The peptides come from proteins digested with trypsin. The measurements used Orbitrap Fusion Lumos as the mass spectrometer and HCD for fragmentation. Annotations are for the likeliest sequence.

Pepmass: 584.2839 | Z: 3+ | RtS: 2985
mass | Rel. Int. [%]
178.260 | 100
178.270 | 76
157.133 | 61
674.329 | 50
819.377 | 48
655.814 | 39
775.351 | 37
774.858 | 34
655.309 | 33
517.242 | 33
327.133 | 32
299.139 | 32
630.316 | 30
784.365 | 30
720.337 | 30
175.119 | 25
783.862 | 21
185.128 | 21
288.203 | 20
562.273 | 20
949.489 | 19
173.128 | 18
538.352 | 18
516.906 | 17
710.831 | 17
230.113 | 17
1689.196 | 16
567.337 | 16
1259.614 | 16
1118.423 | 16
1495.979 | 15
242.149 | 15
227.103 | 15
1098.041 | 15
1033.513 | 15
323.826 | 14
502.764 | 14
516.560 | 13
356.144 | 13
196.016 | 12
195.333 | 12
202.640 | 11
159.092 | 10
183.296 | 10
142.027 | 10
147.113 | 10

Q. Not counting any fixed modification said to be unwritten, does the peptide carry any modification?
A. Yes, report propionamide on C6 and carbamidomethylation on C10.

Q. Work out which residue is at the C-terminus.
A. Arginine [R].

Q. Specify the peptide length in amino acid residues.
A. It contains 13 residues.

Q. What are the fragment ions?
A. a2 (157.13); immonium W (159.09); y1 (175.12); b2 (185.13); y2 (288.20); y8^2+ (562.27); y9^2+ (655.31); y9^2+ iso1 (655.81); y5 (674.33); y10-H2O^2+ (710.83); y11-H2O^2+ (774.86); y11-NH3^2+ (775.35); y11^2+ (783.86); y11^2+ iso1 (784.37); y12^2+ (819.38); y7 (949.49)

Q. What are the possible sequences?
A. LAQEWC[Propionamide]FKPC[Carbamidomethyl]EIR
Match confidence: 0.90

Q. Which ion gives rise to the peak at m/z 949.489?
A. The identity of the m/z 949.489 peak is y7: the last 7 residues (FKPCEIR), charge 1+.

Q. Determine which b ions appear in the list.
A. b2.